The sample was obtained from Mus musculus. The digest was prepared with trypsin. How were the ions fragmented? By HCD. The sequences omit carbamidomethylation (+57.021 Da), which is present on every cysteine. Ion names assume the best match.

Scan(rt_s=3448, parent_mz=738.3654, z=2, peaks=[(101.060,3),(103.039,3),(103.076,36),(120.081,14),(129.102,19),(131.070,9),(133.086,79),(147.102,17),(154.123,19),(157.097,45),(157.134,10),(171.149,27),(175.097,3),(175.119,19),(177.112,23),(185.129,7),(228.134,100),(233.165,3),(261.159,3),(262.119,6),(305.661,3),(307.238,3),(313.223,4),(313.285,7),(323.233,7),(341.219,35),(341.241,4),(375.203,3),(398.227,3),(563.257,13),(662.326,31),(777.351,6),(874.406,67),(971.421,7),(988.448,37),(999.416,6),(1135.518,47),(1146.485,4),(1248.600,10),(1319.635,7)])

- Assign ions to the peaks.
  - 175.119: y1
- 563.257: y4
- 662.326: y5
- 777.351: y6
- 874.406: y7
- 988.448: y8
- 1135.518: y9
- 1248.600: y10
- 1319.635: y11
- 157.097: b1
- 228.134: b2
- 341.219: b3
- 971.421: y8-NH3
- 129.102: a1
- 313.223: a3
- 157.134: internal AL-CO
- 185.129: internal AL
- 233.165: internal LF-CO
- 261.159: internal LF
- 262.119: internal FN
- 375.203: internal LFN
- 120.081: Imm-F

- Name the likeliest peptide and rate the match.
  1. [+43.0058]-LALFNPDVSWDR (0.90)

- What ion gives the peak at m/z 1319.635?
  m/z 1319.635 = y11; the last 11 residues (ALFNPDVSWDR), charge 1+.

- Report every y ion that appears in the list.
  y1, y4, y5, y6, y7, y8, y9, y10 and y11.

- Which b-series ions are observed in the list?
  b1, b2 and b3.